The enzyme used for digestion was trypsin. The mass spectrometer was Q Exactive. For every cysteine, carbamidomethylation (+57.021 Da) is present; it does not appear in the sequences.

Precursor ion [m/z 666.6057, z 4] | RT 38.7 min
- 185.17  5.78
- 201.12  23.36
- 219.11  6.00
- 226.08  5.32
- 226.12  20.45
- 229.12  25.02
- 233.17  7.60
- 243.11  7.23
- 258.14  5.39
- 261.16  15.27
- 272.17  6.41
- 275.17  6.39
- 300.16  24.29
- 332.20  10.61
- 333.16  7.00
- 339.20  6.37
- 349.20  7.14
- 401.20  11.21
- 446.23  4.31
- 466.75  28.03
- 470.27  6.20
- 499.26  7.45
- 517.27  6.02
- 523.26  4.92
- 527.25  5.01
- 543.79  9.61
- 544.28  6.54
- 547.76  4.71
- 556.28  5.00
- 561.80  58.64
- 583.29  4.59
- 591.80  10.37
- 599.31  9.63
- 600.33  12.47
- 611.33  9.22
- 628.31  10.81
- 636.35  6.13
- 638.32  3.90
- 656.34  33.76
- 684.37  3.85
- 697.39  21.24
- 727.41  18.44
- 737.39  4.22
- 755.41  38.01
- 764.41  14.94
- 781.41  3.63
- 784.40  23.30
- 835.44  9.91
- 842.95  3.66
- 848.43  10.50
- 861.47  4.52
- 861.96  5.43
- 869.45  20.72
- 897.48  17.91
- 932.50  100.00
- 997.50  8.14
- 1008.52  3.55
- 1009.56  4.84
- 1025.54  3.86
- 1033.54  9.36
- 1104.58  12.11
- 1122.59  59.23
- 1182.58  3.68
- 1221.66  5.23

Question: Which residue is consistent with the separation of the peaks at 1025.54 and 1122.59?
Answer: Difference 97.05, in line with proline (P) (residue mass 97.05).

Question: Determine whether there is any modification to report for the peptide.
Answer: No modifications to list.

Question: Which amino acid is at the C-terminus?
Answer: The residue is lysine (K).

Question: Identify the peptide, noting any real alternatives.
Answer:
#1 ARIEQGVNENAFLVPQIGVTHDQK	99%

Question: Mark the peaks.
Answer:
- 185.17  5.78 [?]
- 201.12  23.36 [?]
- 219.11  6.00 [?]
- 226.08  5.32 [?]
- 226.12  20.45 [?]
- 229.12  25.02 [?]
- 233.17  7.60 [?]
- 243.11  7.23 [?]
- 258.14  5.39 [y2-NH3]
- 261.16  15.27 [?]
- 272.17  6.41 [?]
- 275.17  6.39 [y2]
- 300.16  24.29 [?]
- 332.20  10.61 [int. AFL]
- 333.16  7.00 [int. NAF]
- 339.20  6.37 [int. PQI]
- 349.20  7.14 [?]
- 401.20  11.21 [?]
- 446.23  4.31 [?]
- 466.75  28.03 [?]
- 470.27  6.20 [b4]
- 499.26  7.45 [b9 2+]
- 517.27  6.02 [?]
- 523.26  4.92 [?]
- 527.25  5.01 [y4]
- 543.79  9.61 [?]
- 544.28  6.54 [?]
- 547.76  4.71 [b10-NH3 2+]
- 556.28  5.00 [b10 2+]
- 561.80  58.64 [y10 2+]
- 583.29  4.59 [b11-NH3 2+]
- 591.80  10.37 [b11 2+]
- 599.31  9.63 [y16 3+]
- 600.33  12.47 [?]
- 611.33  9.22 [y11 2+]
- 628.31  10.81 [y5]
- 636.35  6.13 [?]
- 638.32  3.90 [b6-NH3]
- 656.34  33.76 [?]
- 684.37  3.85 [?]
- 697.39  21.24 [?]
- 727.41  18.44 [?]
- 737.39  4.22 [b7-NH3]
- 755.41  38.01 [?]
- 764.41  14.94 [?]
- 781.41  3.63 [?]
- 784.40  23.30 [y7]
- 835.44  9.91 [?]
- 842.95  3.66 [?]
- 848.43  10.50 [?]
- 861.47  4.52 [?]
- 861.96  5.43 [?]
- 869.45  20.72 [?]
- 897.48  17.91 [y8]
- 932.50  100.00 [?]
- 997.50  8.14 [b9]
- 1008.52  3.55 [y9-NH3]
- 1009.56  4.84 [b19-H2O 2+]
- 1025.54  3.86 [y9]
- 1033.54  9.36 [y19 2+]
- 1104.58  12.11 [y10-H2O]
- 1122.59  59.23 [y10]
- 1182.58  3.68 [b11]
- 1221.66  5.23 [y11]
Likely interfering peptide: DLATPAGALANYR, charge 2, m/z 666.85; its peaks: 229.12: b2 | 300.16: b3 | 401.20: b4 | 636.35: y5 | 764.41: y7 | 835.44: y8 | 932.50: y9